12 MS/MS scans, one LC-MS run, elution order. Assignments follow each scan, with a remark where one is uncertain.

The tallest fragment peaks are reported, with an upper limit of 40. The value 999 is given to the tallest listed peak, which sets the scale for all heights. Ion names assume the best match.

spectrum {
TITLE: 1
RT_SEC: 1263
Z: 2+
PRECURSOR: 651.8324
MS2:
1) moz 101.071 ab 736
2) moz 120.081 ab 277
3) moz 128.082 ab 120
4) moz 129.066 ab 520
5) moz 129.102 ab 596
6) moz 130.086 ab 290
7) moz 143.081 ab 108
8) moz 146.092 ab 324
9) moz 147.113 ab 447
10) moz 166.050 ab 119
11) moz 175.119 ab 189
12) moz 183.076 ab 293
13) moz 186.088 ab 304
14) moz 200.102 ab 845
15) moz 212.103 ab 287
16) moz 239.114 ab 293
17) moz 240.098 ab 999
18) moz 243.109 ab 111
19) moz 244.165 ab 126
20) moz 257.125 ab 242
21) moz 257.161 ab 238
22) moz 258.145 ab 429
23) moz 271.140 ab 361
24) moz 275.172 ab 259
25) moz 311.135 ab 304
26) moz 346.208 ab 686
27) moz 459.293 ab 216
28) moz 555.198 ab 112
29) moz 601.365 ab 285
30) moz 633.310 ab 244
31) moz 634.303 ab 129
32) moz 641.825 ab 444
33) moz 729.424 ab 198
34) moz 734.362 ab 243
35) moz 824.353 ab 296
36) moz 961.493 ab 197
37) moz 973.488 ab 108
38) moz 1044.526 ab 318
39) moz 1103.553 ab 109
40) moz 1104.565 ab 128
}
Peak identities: y(1) at 147.113; y(2) at 275.172; y(3) at 346.208; y(4) at 459.293; y(6) at 601.365; y(7) at 729.424; y(9) at 973.488; y(10) at 1044.526; b(2) at 257.125; y(1)-H2O at 129.102; y(1)-NH3 at 130.086; y(2)-H2O at 257.161; y(2)-NH3 at 258.145; b(2)-H2O at 239.114; b(2)-NH3 at 240.098; b(3)-NH3 at 311.135; b(5)-NH3 at 555.198; b(8)-H2O at 824.353; a(1) at 101.071; parent-H2O^2 at 641.825; int. AA at 143.081; int. QA at 200.102; int. QAA at 271.140
Proposed sequence: QQADEQAAIAQK via the M+2 peak 99%
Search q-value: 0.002
Order not fixed by the main ion series: D4-E5

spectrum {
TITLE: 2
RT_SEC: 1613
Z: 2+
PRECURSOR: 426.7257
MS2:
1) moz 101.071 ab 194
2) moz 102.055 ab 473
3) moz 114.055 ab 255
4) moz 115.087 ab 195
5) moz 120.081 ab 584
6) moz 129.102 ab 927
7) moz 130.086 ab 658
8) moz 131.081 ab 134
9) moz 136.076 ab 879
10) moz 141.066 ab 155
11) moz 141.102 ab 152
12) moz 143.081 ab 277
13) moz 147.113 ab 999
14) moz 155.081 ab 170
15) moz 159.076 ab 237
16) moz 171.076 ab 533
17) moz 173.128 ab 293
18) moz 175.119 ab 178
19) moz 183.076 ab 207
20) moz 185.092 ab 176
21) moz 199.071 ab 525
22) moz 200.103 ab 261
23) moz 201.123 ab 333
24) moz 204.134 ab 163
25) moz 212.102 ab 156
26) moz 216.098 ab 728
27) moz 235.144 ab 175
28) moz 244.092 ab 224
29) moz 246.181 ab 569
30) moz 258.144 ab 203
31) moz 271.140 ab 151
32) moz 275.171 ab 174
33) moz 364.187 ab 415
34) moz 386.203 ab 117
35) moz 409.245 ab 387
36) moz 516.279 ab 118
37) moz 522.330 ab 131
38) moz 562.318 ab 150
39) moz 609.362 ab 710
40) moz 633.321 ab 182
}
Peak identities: y(1) at 147.113; y(2) at 246.181; y(3) at 409.245; y(4) at 522.330; y(5) at 609.362; b(2) at 244.092; y(1)-H2O at 129.102; y(1)-NH3 at 130.086; a(2) at 216.098; int. SLY at 364.187; Imm-E at 102.055; Imm-Y at 136.076
Proposed sequence: [Carbamidomethyl]-GESLYVK 60%; GE[Carbamidomethyl]SLYVK 10%; something unlisted 30%

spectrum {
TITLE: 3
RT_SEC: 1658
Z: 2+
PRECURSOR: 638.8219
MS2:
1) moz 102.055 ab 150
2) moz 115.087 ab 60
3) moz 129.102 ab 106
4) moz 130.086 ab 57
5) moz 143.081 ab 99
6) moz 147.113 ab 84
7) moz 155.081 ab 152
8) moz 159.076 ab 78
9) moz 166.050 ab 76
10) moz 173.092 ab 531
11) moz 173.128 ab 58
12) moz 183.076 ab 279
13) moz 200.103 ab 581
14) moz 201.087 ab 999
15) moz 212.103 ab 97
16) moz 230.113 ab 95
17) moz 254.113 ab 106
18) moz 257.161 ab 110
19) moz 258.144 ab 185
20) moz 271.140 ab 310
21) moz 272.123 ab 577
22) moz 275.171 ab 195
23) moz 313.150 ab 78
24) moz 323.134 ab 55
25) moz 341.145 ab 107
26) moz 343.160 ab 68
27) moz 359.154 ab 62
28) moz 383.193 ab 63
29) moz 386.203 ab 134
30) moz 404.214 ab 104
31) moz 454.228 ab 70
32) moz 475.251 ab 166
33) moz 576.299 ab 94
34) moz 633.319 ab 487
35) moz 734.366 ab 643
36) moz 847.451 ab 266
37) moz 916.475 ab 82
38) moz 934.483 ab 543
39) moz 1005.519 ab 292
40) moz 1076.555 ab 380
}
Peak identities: y(1) at 147.113; y(2) at 275.171; y(3) at 404.214; y(4) at 475.251; y(5) at 576.299; y(6) at 633.319; y(7) at 734.366; y(8) at 847.451; y(9) at 934.483; y(10) at 1005.519; y(11) at 1076.555; b(2) at 201.087; b(3) at 272.123; b(4) at 343.160; y(1)-H2O at 129.102; y(1)-NH3 at 130.086; y(2)-H2O at 257.161; y(2)-NH3 at 258.144; y(3)-H2O at 386.203; y(9)-H2O at 916.475; b(2)-H2O at 183.076; b(3)-H2O at 254.113; a(2) at 173.092; int. AA-CO at 115.087; int. AA at 143.081; int. AS at 159.076; int. AAS-H2O at 212.103; int. AAS at 230.113; int. Q[Deamidated]AAS at 359.154; Imm-E at 102.055
Proposed sequence: AQ[Deamidated]AASLTGTAEQK 95%
Mass error: -1.1 ppm
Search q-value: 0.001
Order not fixed by the main ion series: A1-Q2

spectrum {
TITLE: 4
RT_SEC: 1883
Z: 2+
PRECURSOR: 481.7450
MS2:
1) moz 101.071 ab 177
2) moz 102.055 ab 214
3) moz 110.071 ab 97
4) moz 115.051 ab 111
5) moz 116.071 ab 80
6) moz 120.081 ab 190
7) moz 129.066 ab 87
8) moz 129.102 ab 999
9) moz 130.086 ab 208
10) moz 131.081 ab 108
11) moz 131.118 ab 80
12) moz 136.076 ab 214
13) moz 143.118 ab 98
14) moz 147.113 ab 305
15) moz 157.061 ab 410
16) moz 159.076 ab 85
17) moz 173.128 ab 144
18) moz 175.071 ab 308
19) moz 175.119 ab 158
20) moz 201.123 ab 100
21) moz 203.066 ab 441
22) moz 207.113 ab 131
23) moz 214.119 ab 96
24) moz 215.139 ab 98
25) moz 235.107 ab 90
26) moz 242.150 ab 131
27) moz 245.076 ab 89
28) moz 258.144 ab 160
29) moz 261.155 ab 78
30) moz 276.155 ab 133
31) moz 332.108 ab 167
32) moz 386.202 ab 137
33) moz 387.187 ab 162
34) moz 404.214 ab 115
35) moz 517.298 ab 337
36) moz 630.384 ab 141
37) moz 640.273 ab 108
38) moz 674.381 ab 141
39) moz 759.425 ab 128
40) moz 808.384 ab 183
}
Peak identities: y(1) at 147.113; y(2) at 276.155; y(3) at 404.214; y(4) at 517.298; y(5) at 630.384; y(6) at 759.425; b(2) at 203.066; b(3) at 332.108; y(1)-H2O at 129.102; y(1)-NH3 at 130.086; y(2)-H2O at 258.144; y(3)-H2O at 386.202; y(3)-NH3 at 387.187; a(2) at 175.071; Imm-Q at 101.071; Imm-E at 102.055
Proposed sequence: SDEILQEK via the M+1 peak 99%
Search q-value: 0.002
Order not fixed by the main ion series: S1-D2

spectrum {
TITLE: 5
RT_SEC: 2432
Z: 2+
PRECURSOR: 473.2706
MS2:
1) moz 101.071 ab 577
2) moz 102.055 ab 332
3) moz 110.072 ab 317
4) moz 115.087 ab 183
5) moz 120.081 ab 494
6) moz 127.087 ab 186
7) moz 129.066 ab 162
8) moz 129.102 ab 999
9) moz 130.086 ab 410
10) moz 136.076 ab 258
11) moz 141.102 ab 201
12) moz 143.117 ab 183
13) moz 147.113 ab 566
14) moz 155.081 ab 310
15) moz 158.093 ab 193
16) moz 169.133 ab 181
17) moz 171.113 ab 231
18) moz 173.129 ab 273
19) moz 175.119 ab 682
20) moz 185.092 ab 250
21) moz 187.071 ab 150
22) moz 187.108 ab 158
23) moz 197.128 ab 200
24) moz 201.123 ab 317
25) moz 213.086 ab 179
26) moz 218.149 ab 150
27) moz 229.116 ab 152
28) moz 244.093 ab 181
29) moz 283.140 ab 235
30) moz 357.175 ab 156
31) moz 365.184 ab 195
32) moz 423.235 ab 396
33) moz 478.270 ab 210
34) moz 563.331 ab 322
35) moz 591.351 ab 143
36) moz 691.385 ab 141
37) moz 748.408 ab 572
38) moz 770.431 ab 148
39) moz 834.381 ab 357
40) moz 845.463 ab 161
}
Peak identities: y(1) at 175.119; y(5) at 563.331; y(6) at 691.385; y(7) at 748.408; y(8) at 845.463; y(8)^2 at 423.235; b(2) at 197.128; y(1)-NH3 at 158.093; b(4)-NH3 at 365.184; a(2) at 169.133; int. PGQ at 283.140; Imm-Q at 101.071; Imm-F at 120.081
Proposed sequence: VPGQFVAAR via the M+1 peak 99%
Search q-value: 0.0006
Order not fixed by the main ion series: F5-A8

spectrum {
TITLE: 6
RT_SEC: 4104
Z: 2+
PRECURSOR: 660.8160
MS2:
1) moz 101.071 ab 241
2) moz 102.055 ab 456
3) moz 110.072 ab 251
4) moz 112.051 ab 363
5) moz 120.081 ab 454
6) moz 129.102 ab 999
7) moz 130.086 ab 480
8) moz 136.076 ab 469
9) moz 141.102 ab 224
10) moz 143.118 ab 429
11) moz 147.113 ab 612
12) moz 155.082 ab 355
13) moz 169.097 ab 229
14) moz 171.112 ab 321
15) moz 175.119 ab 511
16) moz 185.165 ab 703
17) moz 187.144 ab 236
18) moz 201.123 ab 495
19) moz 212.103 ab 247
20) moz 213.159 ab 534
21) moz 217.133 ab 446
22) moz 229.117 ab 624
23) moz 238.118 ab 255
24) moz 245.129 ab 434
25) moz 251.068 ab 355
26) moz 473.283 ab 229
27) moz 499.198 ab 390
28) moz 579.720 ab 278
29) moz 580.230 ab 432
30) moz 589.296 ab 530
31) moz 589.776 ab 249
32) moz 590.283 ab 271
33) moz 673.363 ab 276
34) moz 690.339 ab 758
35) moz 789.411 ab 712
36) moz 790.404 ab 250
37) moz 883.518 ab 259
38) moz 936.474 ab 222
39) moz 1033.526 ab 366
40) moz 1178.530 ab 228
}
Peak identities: y(1) at 175.119; y(5) at 589.296; y(6) at 690.339; y(7) at 789.411; y(8) at 936.474; y(9) at 1033.526; Imm-F at 120.081
Proposed sequence: DGNPFVTPDTTR via the M+1 peak 99%
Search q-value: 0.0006
Order not fixed by the main ion series: D1-N3, P8-T11

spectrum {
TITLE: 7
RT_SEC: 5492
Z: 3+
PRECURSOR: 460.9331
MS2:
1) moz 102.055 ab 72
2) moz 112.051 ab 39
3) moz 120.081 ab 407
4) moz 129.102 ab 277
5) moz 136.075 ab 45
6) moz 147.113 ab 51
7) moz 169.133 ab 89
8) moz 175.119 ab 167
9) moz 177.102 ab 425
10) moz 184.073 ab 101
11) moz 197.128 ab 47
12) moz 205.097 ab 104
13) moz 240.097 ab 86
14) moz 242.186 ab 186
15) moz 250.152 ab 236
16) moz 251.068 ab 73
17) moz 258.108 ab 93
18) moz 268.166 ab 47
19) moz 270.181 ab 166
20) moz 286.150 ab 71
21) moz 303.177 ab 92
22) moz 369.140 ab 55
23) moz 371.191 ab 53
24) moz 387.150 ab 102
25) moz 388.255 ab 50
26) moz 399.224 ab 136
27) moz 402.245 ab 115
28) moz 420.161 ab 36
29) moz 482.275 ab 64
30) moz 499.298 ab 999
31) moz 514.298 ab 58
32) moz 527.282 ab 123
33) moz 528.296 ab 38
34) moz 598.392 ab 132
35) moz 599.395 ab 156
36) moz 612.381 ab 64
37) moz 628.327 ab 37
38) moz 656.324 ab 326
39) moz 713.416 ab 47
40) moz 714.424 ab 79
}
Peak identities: y(1) at 175.119; y(2) at 303.177; y(3) at 402.245; y(4) at 499.298; y(4)^2 at 250.152; y(5) at 612.381; b(2) at 270.181; b(3) at 399.224; b(4) at 527.282; b(5) at 656.324; y(2)-NH3 at 286.150; y(4)-NH3 at 482.275; a(1) at 129.102; a(2) at 242.186; a(5) at 628.327; int. PV-CO at 169.133; int. PV at 197.128; int. EQ-H2O at 240.097; int. EQ at 258.108; int. EQE-H2O at 369.140; int. LEQ at 371.191; int. EQE at 387.150; Imm-E at 102.055
Proposed sequence: [Carbamidomethyl]-VLEQELIPVQR 75%; something unlisted 25%

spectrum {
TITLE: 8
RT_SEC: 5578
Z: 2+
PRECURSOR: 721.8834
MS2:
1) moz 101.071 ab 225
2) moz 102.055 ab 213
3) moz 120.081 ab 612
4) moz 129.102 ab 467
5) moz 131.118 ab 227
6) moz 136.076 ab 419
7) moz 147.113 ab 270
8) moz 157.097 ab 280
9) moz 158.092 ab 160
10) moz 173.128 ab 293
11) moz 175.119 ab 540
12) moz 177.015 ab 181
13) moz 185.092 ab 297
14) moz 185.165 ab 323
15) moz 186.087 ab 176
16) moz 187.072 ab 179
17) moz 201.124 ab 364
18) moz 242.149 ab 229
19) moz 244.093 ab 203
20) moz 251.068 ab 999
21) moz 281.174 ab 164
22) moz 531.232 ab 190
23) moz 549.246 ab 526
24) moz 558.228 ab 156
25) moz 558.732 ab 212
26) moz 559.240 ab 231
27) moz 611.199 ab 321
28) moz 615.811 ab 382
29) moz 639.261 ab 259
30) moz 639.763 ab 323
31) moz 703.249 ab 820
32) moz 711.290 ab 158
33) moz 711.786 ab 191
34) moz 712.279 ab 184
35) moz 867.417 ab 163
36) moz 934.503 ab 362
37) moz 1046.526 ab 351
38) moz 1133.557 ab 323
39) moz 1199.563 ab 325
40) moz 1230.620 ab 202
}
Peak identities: y(1) at 175.119; y(9) at 1046.526; y(10) at 1133.557; y(11) at 1230.620; y(11)^2 at 615.811; y(1)-NH3 at 158.092; a(2) at 185.165; Imm-E at 102.055
Proposed sequence: LVPSSGGEWILER 80%; something unlisted 20%

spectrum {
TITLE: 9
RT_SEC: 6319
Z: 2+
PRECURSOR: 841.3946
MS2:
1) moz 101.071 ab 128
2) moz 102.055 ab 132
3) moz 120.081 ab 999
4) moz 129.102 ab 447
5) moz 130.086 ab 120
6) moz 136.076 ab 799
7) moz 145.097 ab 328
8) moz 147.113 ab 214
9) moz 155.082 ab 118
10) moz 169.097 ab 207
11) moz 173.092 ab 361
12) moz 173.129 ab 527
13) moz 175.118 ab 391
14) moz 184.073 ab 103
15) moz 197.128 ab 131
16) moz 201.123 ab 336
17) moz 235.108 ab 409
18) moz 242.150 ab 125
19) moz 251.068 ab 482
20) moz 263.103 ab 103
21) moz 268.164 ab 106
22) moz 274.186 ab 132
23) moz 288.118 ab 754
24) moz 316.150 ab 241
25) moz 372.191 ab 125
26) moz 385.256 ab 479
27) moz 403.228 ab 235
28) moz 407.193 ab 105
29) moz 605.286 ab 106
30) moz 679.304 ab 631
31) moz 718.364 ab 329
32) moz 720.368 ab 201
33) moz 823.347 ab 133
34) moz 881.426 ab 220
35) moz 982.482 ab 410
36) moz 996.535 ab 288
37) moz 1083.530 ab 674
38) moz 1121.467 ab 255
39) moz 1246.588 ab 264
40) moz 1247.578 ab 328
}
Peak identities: y(1) at 175.118; y(2) at 274.186; y(3) at 403.228; y(5) at 605.286; y(6) at 718.364; y(7) at 881.426; y(8) at 982.482; y(9) at 1083.530; y(10) at 1246.588; b(2) at 173.092; b(3) at 288.118; b(2)-H2O at 155.082; a(2) at 145.097; int. LS-CO at 173.129; int. LS at 201.123; int. DF-CO at 235.108; int. DF at 263.103; int. LSD at 316.150; Imm-E at 102.055; Imm-F at 120.081; Imm-Y at 136.076
Proposed sequence: TADFYTTYLSDEVR via the M+1 peak 99%
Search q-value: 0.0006
Order not fixed by the main ion series: T1-A2, S10-D11

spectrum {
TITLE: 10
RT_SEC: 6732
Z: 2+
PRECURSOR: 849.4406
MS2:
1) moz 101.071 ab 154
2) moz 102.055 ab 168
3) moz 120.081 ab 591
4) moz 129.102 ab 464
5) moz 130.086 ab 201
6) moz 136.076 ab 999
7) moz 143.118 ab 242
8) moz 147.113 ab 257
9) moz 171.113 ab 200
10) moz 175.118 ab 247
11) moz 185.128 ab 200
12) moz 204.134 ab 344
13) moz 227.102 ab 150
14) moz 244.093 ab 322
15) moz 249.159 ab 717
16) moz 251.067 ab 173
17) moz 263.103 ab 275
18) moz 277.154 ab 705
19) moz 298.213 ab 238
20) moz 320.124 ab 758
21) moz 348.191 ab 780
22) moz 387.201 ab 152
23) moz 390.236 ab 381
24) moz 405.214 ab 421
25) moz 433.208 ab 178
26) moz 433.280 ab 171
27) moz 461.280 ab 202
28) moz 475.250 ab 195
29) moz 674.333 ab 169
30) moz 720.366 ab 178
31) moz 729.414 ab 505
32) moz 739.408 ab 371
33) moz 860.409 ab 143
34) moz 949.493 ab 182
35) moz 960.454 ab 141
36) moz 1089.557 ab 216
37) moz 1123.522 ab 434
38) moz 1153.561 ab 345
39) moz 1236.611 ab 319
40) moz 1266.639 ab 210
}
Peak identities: y(1) at 147.113; y(5) at 475.250; y(9) at 960.454; y(10) at 1123.522; y(11) at 1236.611; b(2) at 277.154; b(3) at 348.191; b(4) at 461.280; y(1)-H2O at 129.102; y(1)-NH3 at 130.086; a(2) at 249.159; a(4) at 433.280; int. LAL at 298.213; int. LIY at 390.236; int. IYQ at 405.214; Imm-Q at 101.071; Imm-E at 102.055; Imm-Y at 136.076
Proposed sequence: YLALIYQDELADAAK via the M+1 peak 99%
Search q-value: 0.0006
Order not fixed by the main ion series: Y1-L2, Q7-L10, A11-A14

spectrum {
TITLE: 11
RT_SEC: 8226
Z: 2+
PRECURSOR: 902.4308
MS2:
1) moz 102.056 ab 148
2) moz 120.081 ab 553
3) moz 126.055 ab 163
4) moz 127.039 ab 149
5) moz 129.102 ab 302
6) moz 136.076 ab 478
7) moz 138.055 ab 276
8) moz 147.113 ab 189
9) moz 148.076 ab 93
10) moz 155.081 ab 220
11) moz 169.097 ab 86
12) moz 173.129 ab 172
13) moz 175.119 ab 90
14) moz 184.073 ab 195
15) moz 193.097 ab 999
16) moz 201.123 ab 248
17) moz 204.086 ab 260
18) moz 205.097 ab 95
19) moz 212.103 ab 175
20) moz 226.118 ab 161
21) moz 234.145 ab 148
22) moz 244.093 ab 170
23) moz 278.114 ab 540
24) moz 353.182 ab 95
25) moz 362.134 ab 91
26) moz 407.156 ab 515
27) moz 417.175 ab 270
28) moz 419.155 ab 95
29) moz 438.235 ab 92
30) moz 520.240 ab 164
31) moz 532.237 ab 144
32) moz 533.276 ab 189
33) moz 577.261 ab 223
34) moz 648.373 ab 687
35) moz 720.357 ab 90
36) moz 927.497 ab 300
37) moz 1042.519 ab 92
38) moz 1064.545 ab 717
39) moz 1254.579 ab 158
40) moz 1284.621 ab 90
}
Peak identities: y(1) at 147.113; y(2) at 234.145; y(4) at 438.235; y(6) at 648.373; y(10) at 1064.545; y(12) at 1284.621; b(2) at 278.114; b(3) at 407.156; b(4) at 520.240; b(5) at 577.261; y(1)-H2O at 129.102; a(1) at 193.097; int. PG at 155.081; int. GF at 205.097; int. PGFD at 417.175; Imm-E at 102.056; Imm-F at 120.081; Imm-Y at 136.076
Proposed sequence: [Carbamidomethyl]-YGELGYPGFDPLGFSK 75%; something unlisted 25%

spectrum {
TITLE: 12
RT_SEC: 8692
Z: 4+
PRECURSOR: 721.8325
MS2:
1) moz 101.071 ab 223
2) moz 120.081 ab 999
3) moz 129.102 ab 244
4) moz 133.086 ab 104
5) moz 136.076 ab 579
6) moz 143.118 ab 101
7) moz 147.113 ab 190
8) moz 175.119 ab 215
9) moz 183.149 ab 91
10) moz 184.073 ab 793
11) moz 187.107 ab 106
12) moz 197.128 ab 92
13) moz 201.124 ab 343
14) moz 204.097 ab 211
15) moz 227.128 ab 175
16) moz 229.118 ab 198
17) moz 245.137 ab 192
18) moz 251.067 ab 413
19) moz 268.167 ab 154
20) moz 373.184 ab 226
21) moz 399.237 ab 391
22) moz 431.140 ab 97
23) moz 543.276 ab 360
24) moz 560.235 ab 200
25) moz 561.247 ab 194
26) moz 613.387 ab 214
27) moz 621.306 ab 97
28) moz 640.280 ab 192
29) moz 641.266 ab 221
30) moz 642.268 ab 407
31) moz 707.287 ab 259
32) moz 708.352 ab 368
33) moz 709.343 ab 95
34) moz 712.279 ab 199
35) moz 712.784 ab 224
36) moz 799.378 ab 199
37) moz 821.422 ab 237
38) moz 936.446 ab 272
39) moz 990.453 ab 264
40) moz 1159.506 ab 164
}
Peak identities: y(1) at 175.119; y(5) at 621.306; y(6) at 708.352; y(7) at 821.422; y(8) at 936.446; y(18)^2 at 990.453; b(2) at 229.118; b(6) at 707.287; a(2) at 201.124; int. DEDA at 431.140; Imm-Q at 101.071; Imm-F at 120.081; Imm-Y at 136.076
Proposed sequence: IDEDAYPVPPDSALDNSFDLSNFQGR via the M+2 peak 85%; something unlisted 15%
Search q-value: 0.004
Order not fixed by the main ion series: I1-D2, E3-Y6, P7-V8, P9-F18, N22-G25

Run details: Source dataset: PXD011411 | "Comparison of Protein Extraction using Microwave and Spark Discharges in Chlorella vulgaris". In terms of species, the sample is from Chlorella vulgaris. The sample: material: whole cells; treatment: spark discharge; extract: pellet; time: directly processed. The protease here was trypsin. Setup: Q Exactive, HCD.